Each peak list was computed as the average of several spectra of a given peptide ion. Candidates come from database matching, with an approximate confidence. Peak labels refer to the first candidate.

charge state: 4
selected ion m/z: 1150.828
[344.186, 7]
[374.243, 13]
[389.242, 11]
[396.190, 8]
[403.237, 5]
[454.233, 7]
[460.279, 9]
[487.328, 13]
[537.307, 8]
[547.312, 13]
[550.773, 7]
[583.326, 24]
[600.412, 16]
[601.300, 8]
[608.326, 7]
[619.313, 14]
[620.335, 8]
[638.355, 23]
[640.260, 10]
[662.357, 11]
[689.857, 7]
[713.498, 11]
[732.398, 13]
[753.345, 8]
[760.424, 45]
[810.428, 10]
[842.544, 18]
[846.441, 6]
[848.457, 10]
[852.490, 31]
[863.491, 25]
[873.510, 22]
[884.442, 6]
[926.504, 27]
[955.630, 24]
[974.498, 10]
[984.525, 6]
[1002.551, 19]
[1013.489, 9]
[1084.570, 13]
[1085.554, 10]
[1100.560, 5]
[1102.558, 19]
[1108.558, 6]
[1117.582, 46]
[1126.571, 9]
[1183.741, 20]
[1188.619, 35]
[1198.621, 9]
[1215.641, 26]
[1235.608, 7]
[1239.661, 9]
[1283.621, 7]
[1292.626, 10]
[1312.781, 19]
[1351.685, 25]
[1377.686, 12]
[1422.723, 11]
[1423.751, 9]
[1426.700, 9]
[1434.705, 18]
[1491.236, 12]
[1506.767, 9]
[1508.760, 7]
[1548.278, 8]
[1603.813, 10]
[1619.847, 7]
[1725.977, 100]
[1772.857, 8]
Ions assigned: 389.242 = y3 +LEK; 460.279 = y4 +A; 547.312 = y5 +S; 760.424 = y7 +VN; 873.510 = y8 +I; 1002.551 = y9 +E; 1117.582 = y10 +D; 1188.619 = y11 +A; 1351.685 = y12 +Y; 1422.723 = y13 +A; 1292.626 = y23++; 1377.686 = y25++ +GL; 1434.705 = y26++ +N; 1491.236 = y27++ +L; 403.237 = b4; 619.313 = b6 +SE; 732.398 = b7 +I; 846.441 = b8 +N; 974.498 = b9 +Q; 1102.558 = b10 +Q; 1215.641 = b11 +L; 1506.767 = b13 +YQ; 1619.847 = b14 +L; 1100.560 = y10-NH3; 1283.621 = y23-H2O++; 601.300 = b6-H2O; 1198.621 = b11-NH3
Best match: ALAFSEINQQLYQLLNGLDVVYHAQGEYAYADEIVNSALEK
Probability: 99%
Lower-ranked matches: none
Chemical formula: C208H315N51O67 | Theoretical neutral mass: 4599.2809 Da | Order not shown by the fragments: A1-F4, S5-E6, Y12-Q13, G17-L18, D19-Y28, V35-N36, L39-K41

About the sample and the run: Sample source (organism): Escherichia coli. Frag. method: HCD.